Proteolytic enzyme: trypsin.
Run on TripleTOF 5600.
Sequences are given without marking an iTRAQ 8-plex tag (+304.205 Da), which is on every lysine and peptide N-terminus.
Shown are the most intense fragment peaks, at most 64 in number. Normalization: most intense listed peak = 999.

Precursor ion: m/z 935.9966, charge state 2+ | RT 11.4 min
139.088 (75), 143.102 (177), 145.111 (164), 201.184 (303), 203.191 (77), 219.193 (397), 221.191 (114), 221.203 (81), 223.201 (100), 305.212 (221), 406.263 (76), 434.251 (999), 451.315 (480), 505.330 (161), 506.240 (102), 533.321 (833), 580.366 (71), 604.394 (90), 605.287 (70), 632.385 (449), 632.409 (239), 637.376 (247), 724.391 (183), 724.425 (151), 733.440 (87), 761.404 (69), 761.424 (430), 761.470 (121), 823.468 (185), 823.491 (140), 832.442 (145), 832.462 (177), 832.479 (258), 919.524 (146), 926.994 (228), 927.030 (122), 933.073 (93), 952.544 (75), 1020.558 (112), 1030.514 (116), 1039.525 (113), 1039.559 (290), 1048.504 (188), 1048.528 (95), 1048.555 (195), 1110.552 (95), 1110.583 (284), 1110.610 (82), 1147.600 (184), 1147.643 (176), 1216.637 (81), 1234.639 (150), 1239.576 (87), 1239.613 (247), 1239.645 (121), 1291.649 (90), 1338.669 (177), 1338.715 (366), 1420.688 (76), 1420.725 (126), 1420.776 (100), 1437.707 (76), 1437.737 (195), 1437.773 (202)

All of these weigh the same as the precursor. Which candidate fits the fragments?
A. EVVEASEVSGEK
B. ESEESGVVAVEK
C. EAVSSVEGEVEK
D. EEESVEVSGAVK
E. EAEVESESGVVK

Answer: A

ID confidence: 0.99
Assigned peaks:
451.315  y1+
580.366  y2+
637.376  y3+
724.425  y4+
823.491  y5+
1039.559  y7+
1110.583  y8+
1239.645  y9+
1338.715  y10+
1437.773  y11+
434.251  b1+
533.321  b2+
632.385  b3+
761.424  b4+
832.479  b5+
1048.555  b7+
1147.600  b8+
1234.639  b9+
1291.649  b10+
1420.725  b11+
1216.637  b9-H2O+
406.263  a1+
505.330  a2+
604.394  a3+
733.440  a4+
926.994  parent-H2O++
305.212  cleaved tag